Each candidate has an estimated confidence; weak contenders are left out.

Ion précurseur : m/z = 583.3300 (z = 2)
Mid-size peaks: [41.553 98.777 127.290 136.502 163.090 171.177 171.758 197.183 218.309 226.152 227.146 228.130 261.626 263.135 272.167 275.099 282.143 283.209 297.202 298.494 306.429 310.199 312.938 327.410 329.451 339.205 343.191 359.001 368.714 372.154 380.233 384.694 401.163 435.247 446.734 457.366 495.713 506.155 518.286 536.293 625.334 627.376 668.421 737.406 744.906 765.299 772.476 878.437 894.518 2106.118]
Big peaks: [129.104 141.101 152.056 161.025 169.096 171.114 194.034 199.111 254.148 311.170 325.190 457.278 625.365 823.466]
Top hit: AVTAPTPAPAAAK [90%]
Modifications: none
Error: -4.1 ppm
Matched intensity: 30%
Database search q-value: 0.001
Taxon: Chlamydomonas reinhardtii
Measured neutral mass: 1164.645 Da
Fragment assignments: 129.10 (y_1-H2O+), 171.11 (b_2+), 254.15 (b_3-H2O+), 311.17 (APAA internal), 325.19 (b_4-H2O+), 343.19 (b_4+), 457.28 (y_5+), 625.37 (y_7+), 823.47 (y_9+), 894.52 (y_10+)

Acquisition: Sample species: Chlamydomonas reinhardtii. Experimental condition: strain: CC-503 cw92 mt+; material: cells; extract: nuclear proteins; medium: TAP medium; time: 24 h. The protease used was trypsin. These spectra were measured on maXis.